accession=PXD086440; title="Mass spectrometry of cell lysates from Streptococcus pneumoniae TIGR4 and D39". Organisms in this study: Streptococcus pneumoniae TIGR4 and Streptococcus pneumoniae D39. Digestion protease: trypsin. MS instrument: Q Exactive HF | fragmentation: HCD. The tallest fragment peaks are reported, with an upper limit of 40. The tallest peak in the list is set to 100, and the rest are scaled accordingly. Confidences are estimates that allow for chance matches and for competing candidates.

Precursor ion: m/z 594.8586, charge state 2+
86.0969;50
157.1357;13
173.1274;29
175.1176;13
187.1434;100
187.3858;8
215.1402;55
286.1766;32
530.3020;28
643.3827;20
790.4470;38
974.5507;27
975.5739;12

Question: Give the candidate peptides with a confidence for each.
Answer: TIAIFINQLR (almost certain, 99%)

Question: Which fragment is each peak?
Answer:
86.0969 immonium L/I
175.1176 y(1)
187.1434 a(2)
215.1402 b(2)
286.1766 b(3)
530.3020 y(4)
643.3827 y(5)
790.4470 y(6)

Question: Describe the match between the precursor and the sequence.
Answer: The calculated m/z is 594.8586, so the error is 0.0 ppm.

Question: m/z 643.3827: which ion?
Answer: It is y(5) at m/z 643.3827: the last 5 residues (INQLR), charge 1+.